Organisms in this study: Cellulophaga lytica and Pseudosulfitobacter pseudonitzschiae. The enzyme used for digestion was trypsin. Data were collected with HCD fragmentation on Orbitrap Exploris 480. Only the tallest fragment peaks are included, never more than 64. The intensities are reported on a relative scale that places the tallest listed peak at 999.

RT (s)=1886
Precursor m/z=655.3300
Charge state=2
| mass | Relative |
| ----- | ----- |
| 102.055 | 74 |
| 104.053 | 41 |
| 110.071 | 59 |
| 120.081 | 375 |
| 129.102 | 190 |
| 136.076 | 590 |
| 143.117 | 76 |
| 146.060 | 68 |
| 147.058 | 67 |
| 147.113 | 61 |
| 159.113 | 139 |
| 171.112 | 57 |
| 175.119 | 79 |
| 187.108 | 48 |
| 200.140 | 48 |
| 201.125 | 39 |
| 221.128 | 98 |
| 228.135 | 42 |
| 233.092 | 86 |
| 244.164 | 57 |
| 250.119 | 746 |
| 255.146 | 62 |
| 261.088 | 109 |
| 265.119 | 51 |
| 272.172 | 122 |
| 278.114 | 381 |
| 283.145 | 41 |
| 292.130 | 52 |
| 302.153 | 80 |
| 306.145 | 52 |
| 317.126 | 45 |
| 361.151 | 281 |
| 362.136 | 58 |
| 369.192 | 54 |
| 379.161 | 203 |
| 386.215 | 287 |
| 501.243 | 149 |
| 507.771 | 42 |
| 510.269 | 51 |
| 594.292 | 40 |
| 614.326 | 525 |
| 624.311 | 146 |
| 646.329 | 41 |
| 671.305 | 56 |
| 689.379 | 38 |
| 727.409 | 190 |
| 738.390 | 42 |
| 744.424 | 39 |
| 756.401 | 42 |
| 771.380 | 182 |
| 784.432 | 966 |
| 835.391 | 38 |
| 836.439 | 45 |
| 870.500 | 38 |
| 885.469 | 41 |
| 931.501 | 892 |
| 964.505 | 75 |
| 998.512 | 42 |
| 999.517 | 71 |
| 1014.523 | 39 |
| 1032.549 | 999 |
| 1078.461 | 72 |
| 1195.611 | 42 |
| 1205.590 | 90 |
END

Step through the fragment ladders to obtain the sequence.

Converting the precursor at m/z 655.3300 (2+) to neutral mass gives 1308.645 Da.

The y series goes from the C-terminus, and its starting value is water plus a proton (19.018):
y1 175.119: +156.101 = R
y2 272.172: +97.053 = P
y3 386.215: +114.043 = N
y4 501.243: +115.028 = D
y5 614.326: +113.083 = L/I
y6 727.409: +113.083 = L/I
y7 784.432: +57.023 = G
y8 931.501: +147.069 = F
y9 1032.549: +101.048 = T
y10 1195.611: +163.062 = Y
The whole peptide (MH+) lies 114.04 above the last y ion, matching N

The b-ion series, read from the N-terminus, with a start of 1.007 (one proton):
b2 278.114: +277.107 = possibly N + Y (order not shown)
b3 379.161: +101.047 = T

The peptide assignment is NYTFGIIDNPR, for which the calculated mass is 1308.646 Da. The mass differences alone cannot distinguish L from I.

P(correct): 0.99
Assignments: 175.119 is y1, 272.172 is y2, 386.215 is y3, 501.243 is y4, 614.326 is y5, 727.409 is y6, 784.432 is y7, 931.501 is y8, 1032.549 is y9, 1195.611 is y10, 278.114 is b2, 379.161 is b3, 255.146 is y2-NH3, 369.192 is y3-NH3, 507.771 is y9-H2O 2+, 261.088 is b2-NH3, 361.151 is b3-H2O, 362.136 is b3-NH3, 250.119 is a2, 646.329 is precursor-H2O 2+, 143.117 is internal GI-CO, 171.112 is internal GI, 265.119 is internal YT, 306.145 is internal TFG, 120.081 is immonium F, 136.076 is immonium Y